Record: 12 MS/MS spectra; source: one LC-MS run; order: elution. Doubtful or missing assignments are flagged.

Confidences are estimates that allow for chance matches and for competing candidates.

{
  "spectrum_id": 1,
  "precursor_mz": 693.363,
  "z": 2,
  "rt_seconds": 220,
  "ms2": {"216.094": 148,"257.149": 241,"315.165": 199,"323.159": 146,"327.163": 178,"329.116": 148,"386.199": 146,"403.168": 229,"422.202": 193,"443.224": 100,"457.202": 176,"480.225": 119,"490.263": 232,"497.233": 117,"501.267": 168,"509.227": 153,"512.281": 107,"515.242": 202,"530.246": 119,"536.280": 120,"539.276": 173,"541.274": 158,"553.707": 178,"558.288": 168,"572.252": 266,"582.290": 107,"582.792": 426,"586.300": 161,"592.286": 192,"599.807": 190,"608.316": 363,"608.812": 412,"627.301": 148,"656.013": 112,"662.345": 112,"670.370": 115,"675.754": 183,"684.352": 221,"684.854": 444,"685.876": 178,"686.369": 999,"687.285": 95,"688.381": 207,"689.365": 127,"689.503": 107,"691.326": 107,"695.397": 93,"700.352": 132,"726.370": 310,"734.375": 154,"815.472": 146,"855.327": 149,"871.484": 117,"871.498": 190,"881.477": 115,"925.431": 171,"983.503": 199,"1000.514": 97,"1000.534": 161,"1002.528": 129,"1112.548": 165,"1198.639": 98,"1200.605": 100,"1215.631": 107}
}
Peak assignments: {"315.165": "internal VSQ", "386.199": "b(4)", "443.224": "internal QEGK", "490.263": "y(4)", "497.233": "b(5)-H2O", "515.242": "b(5)", "572.252": "b(6)", "599.807": "y(11)-NH3^2", "608.316": "y(11)^2", "608.812": "y(11)^2 iso1", "684.352": "prec-H2O^2", "684.854": "prec-NH3^2", "686.369": "y(6)", "700.352": "b(7)", "871.498": "y(8)", "983.503": "y(9)-NH3", "1000.534": "y(9)", "1215.631": "y(11)"}
Sequence: AVSQEGKPVTNQK (tentative)

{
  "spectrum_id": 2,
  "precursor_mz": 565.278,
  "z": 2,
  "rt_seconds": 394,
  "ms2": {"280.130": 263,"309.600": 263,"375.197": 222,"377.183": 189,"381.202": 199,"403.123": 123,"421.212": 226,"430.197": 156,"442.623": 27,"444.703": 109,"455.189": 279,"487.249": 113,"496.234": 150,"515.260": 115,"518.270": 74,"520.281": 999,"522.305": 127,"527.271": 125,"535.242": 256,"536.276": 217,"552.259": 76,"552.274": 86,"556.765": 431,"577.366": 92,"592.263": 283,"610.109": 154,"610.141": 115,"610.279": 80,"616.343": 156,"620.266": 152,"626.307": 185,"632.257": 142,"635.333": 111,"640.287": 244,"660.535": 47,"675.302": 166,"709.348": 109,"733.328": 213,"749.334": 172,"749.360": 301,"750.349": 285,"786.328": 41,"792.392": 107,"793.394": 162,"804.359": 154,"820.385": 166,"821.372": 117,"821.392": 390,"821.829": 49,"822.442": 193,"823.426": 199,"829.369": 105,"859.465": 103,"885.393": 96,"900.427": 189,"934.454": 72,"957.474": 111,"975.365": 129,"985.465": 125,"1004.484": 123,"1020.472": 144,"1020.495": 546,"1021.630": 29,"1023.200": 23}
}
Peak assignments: {"381.202": "y(3)", "421.212": "b(4)", "496.234": "y(4)", "520.281": "b(5)", "556.765": "prec-NH3^2", "592.263": "y(5)-H2O", "610.279": "y(5)", "709.348": "y(6)", "749.360": "b(7)", "792.392": "a(8)", "820.385": "b(8)", "822.442": "y(7)"}
Sequence: HST(-h2o)LVNDAYK (tentative); HS(-h2o)TLVNDAYK (tentative)
These differ only in where the modification sits.

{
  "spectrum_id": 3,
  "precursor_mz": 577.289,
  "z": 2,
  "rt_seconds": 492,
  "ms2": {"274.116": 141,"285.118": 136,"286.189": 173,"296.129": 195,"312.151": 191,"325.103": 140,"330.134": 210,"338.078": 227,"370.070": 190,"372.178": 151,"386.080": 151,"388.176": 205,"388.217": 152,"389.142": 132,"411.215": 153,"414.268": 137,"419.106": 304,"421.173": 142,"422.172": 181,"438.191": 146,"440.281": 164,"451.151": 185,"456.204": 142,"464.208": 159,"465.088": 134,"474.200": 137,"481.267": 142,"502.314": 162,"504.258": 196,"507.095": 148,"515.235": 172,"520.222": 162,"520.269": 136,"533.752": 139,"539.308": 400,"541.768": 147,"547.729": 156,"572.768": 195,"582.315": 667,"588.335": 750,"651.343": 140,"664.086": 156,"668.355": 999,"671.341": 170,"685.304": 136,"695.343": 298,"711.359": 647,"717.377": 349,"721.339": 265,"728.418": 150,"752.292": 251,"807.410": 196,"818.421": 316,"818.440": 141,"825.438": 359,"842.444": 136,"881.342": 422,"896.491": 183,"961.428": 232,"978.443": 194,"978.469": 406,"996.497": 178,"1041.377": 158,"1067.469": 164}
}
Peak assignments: {"330.134": "b(4)", "481.267": "y(3)", "541.768": "y(9)^2", "582.315": "y(4)", "711.359": "y(5)", "807.410": "y(6)-NH3", "978.469": "y(8)-NH3"}
Sequence: ASGNLETK(carb)YK (doubtful); ASGNLETKYK(carb) (doubtful)
These differ only in where the modification sits.

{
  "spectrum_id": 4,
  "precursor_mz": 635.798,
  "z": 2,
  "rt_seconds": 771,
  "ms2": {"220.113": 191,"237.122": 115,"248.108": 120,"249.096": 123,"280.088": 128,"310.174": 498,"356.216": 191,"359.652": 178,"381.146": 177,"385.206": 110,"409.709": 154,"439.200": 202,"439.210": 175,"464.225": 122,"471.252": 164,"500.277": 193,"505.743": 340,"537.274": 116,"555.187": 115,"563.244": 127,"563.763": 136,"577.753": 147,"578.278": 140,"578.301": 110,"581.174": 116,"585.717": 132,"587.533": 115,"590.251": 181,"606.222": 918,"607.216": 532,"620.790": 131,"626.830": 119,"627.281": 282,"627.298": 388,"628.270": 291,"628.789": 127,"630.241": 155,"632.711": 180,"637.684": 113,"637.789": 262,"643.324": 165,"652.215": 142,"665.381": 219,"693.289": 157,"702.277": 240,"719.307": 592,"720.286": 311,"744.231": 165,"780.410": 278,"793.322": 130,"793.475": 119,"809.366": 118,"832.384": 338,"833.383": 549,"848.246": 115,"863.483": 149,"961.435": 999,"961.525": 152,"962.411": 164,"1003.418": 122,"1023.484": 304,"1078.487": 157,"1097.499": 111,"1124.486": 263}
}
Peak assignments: {"248.108": "b(2)-H2O", "249.096": "b(2)-NH3", "310.174": "y(2)", "356.216": "internal ILE", "439.210": "y(3)", "606.222": "b(5)", "627.298": "prec-NH3^2", "665.381": "y(5)", "702.277": "b(6)-NH3", "719.307": "b(6)", "780.410": "y(6)", "832.384": "b(7)", "961.435": "b(8)", "1124.486": "b(9)"}
Sequence: QHNE(-h2o)DILEYK (leaning); QHNED(-h2o)ILEYK (doubtful)
These differ only in where the modification sits.

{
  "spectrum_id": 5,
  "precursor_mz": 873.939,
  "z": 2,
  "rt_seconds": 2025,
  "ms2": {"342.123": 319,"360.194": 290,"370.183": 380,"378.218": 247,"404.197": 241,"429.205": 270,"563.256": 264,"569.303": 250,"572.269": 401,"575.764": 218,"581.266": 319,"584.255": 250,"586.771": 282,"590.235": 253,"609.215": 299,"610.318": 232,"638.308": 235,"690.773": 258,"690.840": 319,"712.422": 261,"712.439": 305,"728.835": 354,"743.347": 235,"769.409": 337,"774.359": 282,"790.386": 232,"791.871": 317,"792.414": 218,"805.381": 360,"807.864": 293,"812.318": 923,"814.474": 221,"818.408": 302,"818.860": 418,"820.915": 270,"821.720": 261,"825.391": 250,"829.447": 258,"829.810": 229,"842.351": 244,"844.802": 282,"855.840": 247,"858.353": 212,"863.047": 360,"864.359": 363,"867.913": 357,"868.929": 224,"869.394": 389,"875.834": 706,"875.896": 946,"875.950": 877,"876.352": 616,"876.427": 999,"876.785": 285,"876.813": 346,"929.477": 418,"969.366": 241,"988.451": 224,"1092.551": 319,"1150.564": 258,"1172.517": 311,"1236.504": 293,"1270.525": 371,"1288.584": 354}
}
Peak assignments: {"638.308": "b(7)-NH3", "814.474": "y(7)", "818.408": "b(8)", "929.477": "y(8)", "1092.551": "y(9)"}
Sequence: VLAQN(deam)AGYDPQETLVK (doubtful); VLAQ(deam)NAGYDPQETLVK (doubtful)
These differ only in where the modification sits.

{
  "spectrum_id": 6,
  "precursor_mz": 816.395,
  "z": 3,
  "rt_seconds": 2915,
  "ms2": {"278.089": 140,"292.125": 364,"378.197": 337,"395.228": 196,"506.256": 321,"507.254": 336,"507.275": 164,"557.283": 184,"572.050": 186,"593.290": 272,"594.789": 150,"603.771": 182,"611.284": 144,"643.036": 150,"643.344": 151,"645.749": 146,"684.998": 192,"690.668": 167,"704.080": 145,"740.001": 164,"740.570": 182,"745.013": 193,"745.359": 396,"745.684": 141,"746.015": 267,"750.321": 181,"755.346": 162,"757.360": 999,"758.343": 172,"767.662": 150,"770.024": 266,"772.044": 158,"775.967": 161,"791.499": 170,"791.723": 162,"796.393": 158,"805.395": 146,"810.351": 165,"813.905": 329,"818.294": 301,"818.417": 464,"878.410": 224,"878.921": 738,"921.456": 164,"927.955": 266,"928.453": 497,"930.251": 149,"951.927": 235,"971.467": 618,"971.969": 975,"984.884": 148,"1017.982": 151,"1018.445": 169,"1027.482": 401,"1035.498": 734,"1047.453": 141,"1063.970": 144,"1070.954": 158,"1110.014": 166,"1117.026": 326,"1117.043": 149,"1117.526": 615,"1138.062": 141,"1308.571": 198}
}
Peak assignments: {"378.197": "b(3)", "506.256": "b(4)", "593.290": "b(5)", "690.668": "y(17)^3", "755.346": "b(13)-NH3^2", "757.360": "y(12)^2", "805.395": "y(13)-NH3^2", "813.905": "y(13)^2", "878.410": "y(14)^2", "921.456": "y(7)", "927.955": "y(15)^2", "928.453": "y(15)^2 iso1", "971.467": "y(16)^2", "971.969": "y(16)^2 iso1", "1035.498": "y(17)^2", "1117.043": "y(18)^2"}
Sequence: TIYQSVELPETHQMLLQTC(cam)R (fairly confident)
Explained intensity: 38% | Cleavage: one end was not made by the enzyme

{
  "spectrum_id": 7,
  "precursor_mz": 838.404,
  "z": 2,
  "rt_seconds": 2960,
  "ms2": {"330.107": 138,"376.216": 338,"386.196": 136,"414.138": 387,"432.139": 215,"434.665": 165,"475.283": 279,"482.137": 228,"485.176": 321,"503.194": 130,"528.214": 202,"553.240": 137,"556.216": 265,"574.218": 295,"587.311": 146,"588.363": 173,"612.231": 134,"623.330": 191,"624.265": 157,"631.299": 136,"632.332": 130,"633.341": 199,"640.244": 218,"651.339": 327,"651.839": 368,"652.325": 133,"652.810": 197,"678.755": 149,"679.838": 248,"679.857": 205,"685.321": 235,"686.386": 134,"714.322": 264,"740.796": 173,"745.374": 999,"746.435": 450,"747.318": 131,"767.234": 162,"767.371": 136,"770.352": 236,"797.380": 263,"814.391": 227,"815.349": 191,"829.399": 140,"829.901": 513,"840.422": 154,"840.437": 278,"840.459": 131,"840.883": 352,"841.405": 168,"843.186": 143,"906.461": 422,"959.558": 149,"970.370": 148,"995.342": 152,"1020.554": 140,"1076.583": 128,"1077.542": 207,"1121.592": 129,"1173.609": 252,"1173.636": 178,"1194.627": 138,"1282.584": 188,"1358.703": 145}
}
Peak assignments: {"376.216": "y(4)", "414.138": "b(5)-H2O", "475.283": "y(5)", "485.176": "b(6)-H2O", "503.194": "b(6)", "556.216": "b(7)-H2O", "574.218": "b(7)", "587.311": "y(12)^2", "588.363": "y(6)", "651.339": "y(14)^2", "651.839": "y(14)^2 iso1", "679.857": "y(15)^2", "745.374": "y(16)^2", "746.435": "y(8)", "770.352": "b(9)", "829.399": "prec-H2O^2", "829.901": "prec-NH3^2", "906.461": "y(9)", "1173.636": "y(12)", "1282.584": "b(14)-H2O", "1358.703": "y(15)"}
Sequence: ADMGGAAT(-h2o)IC(cam)SAIVSAAK (fairly confident)
Explained intensity: 46%

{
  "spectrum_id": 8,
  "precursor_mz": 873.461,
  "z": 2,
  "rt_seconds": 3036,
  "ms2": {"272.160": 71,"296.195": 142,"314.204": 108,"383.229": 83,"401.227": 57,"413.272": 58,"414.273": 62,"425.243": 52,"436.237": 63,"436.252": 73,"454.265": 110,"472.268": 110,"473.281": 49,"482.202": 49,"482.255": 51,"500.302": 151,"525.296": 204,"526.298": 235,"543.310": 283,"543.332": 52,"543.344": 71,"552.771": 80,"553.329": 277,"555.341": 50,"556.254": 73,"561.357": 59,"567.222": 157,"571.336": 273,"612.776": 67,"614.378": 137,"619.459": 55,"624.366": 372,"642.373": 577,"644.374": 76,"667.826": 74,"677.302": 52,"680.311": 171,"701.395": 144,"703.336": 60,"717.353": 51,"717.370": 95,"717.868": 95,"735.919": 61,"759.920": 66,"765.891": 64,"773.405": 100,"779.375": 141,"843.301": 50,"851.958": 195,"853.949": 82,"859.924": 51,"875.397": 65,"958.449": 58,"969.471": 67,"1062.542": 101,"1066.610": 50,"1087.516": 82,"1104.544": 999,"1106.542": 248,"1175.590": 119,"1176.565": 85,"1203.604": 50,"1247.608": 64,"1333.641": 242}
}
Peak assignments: {"296.195": "b(3)-H2O", "314.204": "b(3)", "413.272": "b(4)", "425.243": "internal PGK(carb)V", "500.302": "b(5)", "525.296": "b(11)-NH3^2", "543.344": "a(6)", "552.771": "y(9)^2", "553.329": "b(6)-H2O", "567.222": "y(4)", "571.336": "b(6)", "614.378": "a(7)", "624.366": "b(7)-H2O", "642.373": "b(7)", "680.311": "y(5)", "773.405": "y(14)^2", "779.375": "y(6)", "1066.610": "b(11)", "1087.516": "y(9)-NH3", "1104.544": "y(9)", "1175.590": "y(10)", "1333.641": "y(12)"}
Sequence: VTLVSAAPGK(carb)VIC(cam)EMK (fairly confident)
Explained intensity: 56%

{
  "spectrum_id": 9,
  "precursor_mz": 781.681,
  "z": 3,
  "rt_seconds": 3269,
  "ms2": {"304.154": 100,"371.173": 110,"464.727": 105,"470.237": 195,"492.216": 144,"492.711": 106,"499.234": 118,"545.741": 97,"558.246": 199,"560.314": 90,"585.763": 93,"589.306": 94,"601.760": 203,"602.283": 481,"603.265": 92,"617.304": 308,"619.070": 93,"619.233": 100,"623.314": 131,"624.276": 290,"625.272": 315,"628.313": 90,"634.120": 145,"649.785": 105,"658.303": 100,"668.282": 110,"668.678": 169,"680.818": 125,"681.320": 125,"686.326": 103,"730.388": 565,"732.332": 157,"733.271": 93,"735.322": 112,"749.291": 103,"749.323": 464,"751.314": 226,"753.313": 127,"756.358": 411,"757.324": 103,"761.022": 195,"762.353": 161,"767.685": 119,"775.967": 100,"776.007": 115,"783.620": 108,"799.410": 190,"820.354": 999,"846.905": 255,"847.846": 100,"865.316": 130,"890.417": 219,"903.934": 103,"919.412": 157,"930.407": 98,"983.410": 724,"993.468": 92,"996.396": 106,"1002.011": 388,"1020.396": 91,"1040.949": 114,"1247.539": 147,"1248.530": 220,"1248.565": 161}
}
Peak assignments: {"304.154": "y(2)", "371.173": "b(3)", "470.237": "b(4)", "492.216": "y(9)^2", "589.306": "a(5)", "602.283": "y(6)", "617.304": "b(5)", "730.388": "b(6)", "749.323": "y(7)", "756.358": "y(8)-CH4SO", "776.007": "prec-NH3^3", "820.354": "y(8)", "890.417": "b(7)", "919.412": "y(9)-CH4SO", "983.410": "y(9)", "1247.539": "b(10)"}
Sequence: LPC(cam)VFIC(cam)ENNLYAM(ox)GT(-h2o)SAER (tentative); LPC(cam)VFIC(cam)ENNLYAM(ox)GTS(-h2o)AER (doubtful); LPC(cam)VFIC(cam)ENNLYAM(ox)GTSAE(-h2o)R (doubtful)
These differ only in where the modification sits.

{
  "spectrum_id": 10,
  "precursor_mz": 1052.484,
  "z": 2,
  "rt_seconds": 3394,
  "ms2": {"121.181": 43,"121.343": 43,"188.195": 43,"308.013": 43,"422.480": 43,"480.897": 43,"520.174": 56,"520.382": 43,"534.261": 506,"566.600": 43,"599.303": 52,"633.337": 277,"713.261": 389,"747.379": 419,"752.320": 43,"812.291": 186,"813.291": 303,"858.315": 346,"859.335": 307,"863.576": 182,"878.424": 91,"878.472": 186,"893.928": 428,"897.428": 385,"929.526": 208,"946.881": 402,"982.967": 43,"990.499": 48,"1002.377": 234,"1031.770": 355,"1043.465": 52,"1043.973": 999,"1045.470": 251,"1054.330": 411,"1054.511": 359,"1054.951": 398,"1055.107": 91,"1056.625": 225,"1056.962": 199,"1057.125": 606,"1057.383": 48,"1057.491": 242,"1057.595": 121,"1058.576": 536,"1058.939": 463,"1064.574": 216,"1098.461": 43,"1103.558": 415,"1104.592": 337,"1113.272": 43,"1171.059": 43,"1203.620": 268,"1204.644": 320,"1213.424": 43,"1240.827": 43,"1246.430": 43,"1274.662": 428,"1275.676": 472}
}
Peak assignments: {"534.261": "y(4)", "633.337": "y(5)", "747.379": "y(6)", "812.291": "b(8)-H2O", "893.928": "y(16)^2", "1002.377": "b(10)", "1043.465": "prec-H2O^2", "1043.973": "prec-NH3^2", "1203.620": "y(10)", "1274.662": "y(11)", "1275.676": "y(11) iso1"}
Sequence: GMENSSSHATLIENVLMDR (fairly confident)
Explained intensity: 32% | Cleavage: one end was not made by the enzyme

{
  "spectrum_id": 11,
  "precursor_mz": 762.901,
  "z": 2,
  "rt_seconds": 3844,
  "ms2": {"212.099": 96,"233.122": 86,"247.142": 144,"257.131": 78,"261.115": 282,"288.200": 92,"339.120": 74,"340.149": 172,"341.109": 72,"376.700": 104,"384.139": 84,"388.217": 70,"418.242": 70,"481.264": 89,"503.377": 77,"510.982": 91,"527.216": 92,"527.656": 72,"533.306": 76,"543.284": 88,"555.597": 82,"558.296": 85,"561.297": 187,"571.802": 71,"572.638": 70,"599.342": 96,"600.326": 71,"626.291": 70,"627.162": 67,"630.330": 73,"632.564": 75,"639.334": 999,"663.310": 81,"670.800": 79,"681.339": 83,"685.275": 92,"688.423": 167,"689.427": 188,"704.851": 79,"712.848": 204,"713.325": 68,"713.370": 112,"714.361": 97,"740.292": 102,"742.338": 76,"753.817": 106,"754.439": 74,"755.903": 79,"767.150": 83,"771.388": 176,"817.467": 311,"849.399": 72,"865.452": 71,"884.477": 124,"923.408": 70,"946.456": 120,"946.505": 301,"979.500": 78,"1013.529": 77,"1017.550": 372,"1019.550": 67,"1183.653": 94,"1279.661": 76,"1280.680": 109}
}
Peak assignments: {"247.142": "b(2)", "288.200": "y(2)", "630.330": "y(11)-H2O^2", "639.334": "y(11)^2", "688.423": "y(6)", "689.427": "y(6) iso1", "817.467": "y(7)", "923.408": "b(8)", "946.505": "y(8)", "1017.550": "y(9)"}
Sequence: VFPYAEESLSLLR picked at isotope +1 (confident)
Explained intensity: 35%

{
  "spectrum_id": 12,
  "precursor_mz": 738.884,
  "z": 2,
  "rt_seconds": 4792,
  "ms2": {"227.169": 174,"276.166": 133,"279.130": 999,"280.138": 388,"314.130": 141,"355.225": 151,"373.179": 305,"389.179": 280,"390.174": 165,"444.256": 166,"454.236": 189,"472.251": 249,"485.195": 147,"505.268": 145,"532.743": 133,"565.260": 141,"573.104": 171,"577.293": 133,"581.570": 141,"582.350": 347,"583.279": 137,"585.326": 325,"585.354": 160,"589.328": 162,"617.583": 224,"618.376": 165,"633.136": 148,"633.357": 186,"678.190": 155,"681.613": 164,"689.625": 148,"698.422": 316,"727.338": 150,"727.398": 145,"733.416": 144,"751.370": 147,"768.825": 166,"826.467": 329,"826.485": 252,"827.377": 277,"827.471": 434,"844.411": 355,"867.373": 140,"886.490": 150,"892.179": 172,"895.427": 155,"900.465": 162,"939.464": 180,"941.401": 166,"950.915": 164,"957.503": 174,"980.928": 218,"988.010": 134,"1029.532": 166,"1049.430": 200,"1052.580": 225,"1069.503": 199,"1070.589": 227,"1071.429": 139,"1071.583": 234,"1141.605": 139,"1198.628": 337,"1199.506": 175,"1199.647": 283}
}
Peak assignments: {"279.130": "y(2)", "373.179": "b(4)", "389.179": "y(3)-H2O", "472.251": "internal PFQV", "633.357": "y(5)", "698.422": "internal PFQVLL", "727.338": "b(7)-H2O", "827.377": "b(8)-NH3", "844.411": "b(8)", "957.503": "b(9)", "1052.580": "b(10)-H2O", "1070.589": "b(10)", "1071.583": "b(10) iso1", "1198.628": "b(11)"}
Sequence: GSVEPFQVLLQPY (leaning)

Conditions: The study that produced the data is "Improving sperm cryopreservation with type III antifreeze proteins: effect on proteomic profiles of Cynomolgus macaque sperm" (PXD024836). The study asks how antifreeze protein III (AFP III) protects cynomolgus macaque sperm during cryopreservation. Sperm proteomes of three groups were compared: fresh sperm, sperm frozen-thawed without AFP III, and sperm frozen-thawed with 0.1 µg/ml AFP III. Conditions of this sample: organism: Macaca fascicularis; material: sperm. Digestion of the proteins employed trypsin. MS instrument: timsTOF Pro.